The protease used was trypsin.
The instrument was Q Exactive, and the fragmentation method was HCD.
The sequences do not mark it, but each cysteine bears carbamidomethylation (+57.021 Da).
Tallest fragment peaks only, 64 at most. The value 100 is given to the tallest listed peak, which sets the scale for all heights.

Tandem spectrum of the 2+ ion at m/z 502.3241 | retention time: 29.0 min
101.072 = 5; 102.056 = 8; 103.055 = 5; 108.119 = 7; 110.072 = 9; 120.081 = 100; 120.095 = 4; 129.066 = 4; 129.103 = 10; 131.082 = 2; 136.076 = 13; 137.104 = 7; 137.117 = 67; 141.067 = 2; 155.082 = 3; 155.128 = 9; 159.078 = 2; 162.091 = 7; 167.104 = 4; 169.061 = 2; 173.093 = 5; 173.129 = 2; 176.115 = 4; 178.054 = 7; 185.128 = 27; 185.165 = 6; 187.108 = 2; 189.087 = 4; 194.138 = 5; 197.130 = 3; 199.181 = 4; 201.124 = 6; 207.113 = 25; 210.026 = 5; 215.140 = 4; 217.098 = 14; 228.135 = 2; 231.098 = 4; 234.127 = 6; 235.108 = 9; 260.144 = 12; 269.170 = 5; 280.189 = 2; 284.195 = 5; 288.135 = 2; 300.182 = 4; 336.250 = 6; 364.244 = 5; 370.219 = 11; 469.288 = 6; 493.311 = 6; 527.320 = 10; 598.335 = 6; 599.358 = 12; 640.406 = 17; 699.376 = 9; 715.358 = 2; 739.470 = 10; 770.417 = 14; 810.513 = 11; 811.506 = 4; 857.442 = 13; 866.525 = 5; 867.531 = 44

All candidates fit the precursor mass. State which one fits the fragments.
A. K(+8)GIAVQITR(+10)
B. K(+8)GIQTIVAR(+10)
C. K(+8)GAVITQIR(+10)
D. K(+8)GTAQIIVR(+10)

Candidate C. b and y ions matched to peaks: 5 for A, 4 for B, 8 for C and 5 for D.

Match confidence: confident
Peak identities:
y1 185.128
y4 527.320
y5 640.406
y6 739.470
y7 810.513
y8 867.531
b2 194.138
b4 364.244
a4 336.250
int GAV 228.135
int AVI 284.195
immonium Q 101.072